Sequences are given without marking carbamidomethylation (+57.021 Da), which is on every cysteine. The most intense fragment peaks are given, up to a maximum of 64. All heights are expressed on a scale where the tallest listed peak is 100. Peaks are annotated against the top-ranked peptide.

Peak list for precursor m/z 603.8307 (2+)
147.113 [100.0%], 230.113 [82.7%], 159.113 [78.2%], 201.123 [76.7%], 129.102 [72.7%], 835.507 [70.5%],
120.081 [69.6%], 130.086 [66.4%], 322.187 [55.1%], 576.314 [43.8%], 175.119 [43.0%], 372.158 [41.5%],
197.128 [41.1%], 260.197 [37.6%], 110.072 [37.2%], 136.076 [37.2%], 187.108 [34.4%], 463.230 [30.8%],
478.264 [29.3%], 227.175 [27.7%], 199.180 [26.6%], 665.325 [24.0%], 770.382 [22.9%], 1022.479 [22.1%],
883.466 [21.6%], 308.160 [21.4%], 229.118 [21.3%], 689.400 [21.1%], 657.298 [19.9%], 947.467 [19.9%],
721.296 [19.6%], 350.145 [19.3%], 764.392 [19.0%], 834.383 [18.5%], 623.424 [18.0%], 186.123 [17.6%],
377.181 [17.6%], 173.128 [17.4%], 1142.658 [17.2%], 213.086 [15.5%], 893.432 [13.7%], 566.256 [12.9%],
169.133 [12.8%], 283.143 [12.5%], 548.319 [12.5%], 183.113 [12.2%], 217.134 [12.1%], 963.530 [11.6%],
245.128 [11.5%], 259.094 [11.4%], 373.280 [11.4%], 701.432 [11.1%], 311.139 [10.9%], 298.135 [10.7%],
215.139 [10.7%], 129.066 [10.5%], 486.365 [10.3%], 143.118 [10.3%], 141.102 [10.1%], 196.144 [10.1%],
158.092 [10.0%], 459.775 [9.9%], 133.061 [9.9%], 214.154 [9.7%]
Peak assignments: 147.113 (y1), 129.102 (y1-H2O), 835.507 (y7), 130.086 (y1-NH3), 576.314 (internal PDHLL), 372.158 (b3), 197.128 (a2), 260.197 (y2), 110.072 (H immonium), 463.230 (internal PDHL), 770.382 (b7-CH4SO), 883.466 (b8-CH4SO), 308.160 (b3-CH4SO), 689.400 (internal PDHLLI), 657.298 (b6-CH4SO), 947.467 (b8), 721.296 (b6), 350.145 (internal PDH), 834.383 (b7), 623.424 (y5), 548.319 (y9 2+), 373.280 (y3), 486.365 (y4)
Peptide candidates:
  (pyro)-QIM(ox)PDHLLIK, very strong, 99%
Explained intensity: 45% | Backbone bonds with an ion: 7 of 9 | Measured neutral mass: 1205.647 Da | Residues whose order the peaks leave open: I2-M3, P4-D5

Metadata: Species listed for the study: Spodoptera frugiperda and Trichoplusia ni. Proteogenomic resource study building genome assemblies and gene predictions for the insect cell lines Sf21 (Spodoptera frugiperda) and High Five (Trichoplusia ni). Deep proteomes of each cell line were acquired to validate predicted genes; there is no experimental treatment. Conditions of this sample: strain: Sf21; material: cells; extract: tryptic peptides, high pH reversed-phase prefractionated; method: MaxQuant Andromeda peak list, HCD FTMS. The proteins underwent trypsin digestion. These are deconvoluted peaks, so an ion of higher charge, the precursor included, can appear at its 1+ m/z.